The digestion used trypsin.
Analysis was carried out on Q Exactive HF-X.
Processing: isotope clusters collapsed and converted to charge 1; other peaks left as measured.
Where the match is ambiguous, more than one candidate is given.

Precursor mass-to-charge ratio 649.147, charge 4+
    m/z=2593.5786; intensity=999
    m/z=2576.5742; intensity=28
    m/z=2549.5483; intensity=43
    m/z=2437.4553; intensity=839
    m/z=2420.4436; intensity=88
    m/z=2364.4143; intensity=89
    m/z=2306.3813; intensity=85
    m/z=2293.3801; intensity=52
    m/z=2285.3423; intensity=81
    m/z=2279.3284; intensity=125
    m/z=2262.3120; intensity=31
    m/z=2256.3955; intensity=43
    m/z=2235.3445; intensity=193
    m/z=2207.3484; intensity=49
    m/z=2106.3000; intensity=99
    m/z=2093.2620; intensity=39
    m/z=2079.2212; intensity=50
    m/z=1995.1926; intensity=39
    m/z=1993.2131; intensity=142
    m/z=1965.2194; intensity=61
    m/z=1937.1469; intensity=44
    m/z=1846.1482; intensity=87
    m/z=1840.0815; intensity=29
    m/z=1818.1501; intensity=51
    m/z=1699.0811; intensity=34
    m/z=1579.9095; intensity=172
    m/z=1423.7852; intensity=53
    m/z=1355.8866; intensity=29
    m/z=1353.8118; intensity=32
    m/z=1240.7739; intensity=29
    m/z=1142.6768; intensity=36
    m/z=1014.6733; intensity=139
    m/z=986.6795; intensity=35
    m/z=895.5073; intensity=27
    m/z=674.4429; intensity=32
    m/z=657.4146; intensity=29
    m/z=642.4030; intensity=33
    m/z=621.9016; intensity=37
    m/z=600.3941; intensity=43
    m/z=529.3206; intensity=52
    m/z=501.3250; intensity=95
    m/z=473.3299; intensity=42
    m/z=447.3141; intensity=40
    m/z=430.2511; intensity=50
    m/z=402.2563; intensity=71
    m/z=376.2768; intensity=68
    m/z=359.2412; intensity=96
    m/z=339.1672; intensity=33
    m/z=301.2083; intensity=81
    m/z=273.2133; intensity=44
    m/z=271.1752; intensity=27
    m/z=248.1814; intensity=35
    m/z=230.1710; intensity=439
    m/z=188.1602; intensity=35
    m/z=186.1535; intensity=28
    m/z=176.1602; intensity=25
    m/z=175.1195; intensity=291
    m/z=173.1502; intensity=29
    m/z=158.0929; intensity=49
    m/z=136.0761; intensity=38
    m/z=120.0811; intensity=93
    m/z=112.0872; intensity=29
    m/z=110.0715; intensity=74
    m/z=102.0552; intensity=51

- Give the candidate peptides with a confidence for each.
  (+229.16)-ATVVGK(+229.16)PEK(+229.16)TFFLEALR - confident

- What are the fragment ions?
  m/z 175.1195: y1
m/z 359.2412: y3
m/z 895.5073: y7
m/z 1353.8118: y9
m/z 1579.9095: y11
m/z 2093.2620: y14
m/z 2293.3801: y16
m/z 301.2083: b1
m/z 402.2563: b2
m/z 501.3250: b3
m/z 600.3941: b4
m/z 657.4146: b5
m/z 1014.6733: b6
m/z 1240.7739: b8
m/z 1699.0811: b10
m/z 1846.1482: b11
m/z 1993.2131: b12
m/z 2106.3000: b13
m/z 2235.3445: b14
m/z 2306.3813: b15
m/z 158.0929: y1-NH3
m/z 271.1752: y2-NH3
m/z 273.2133: a1
m/z 473.3299: a3
m/z 986.6795: a6
m/z 1818.1501: a11
m/z 1965.2194: a12
m/z 2207.3484: a14
m/z 2593.5786: parent
m/z 102.0552: E immonium
m/z 112.0872: R-NH3 immonium
m/z 120.0811: F immonium
m/z 230.1710: tag ion

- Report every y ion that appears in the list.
  y1, y3, y7, y9, y11, y14 and y16.

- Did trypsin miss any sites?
  1 altogether: after K9.

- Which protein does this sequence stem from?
  Haloacid dehalogenase-like hydrolase domain-containing protein 2 (HDHD2, Q9H0R4), residues 174 to 190.